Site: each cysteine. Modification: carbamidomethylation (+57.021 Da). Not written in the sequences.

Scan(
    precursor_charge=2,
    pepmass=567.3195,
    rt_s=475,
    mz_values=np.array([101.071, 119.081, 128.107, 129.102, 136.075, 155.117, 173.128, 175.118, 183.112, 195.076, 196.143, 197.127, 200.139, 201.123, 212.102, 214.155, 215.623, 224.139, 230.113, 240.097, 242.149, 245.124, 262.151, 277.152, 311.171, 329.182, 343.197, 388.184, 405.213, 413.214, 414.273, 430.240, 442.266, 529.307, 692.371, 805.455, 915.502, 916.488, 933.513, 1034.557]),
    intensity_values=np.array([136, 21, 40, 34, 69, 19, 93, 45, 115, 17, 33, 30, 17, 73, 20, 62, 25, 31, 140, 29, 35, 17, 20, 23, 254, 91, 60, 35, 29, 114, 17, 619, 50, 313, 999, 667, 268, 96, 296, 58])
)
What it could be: {"VTQLYVPASR": 0.99}
Modified residues: none; Precursor error: +0.3 ppm; Matched intensity: 94%; Residues the ladder does not order: P7-A8
Fragment annotation:
692.371 y6
805.455 y7
430.240 y4
529.307 y5
933.513 y8
915.502 y8-H2O
311.171 b3-H2O
230.113 internal TQ
101.071 imm Q
183.112 b2-H2O
413.214 y4-NH3
916.488 y8-NH3
173.128 a2
329.182 b3
201.123 b2
136.075 imm Y
214.155 internal QL-CO
343.197 internal TQL
1034.557 y9
442.266 b4
175.118 y1
242.149 internal QL
197.127 internal VP
405.213 internal QLY
277.152 internal LY
262.151 y2
212.102 internal TQ-H2O
245.124 y2-NH3
414.273 a4

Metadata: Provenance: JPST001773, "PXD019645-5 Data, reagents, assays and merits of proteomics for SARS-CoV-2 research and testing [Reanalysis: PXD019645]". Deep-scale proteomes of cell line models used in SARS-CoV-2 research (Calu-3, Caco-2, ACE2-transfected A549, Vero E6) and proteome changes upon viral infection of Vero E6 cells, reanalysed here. The proteins were cleaved with trypsin. Acquisition instrument: Orbitrap Fusion Lumos.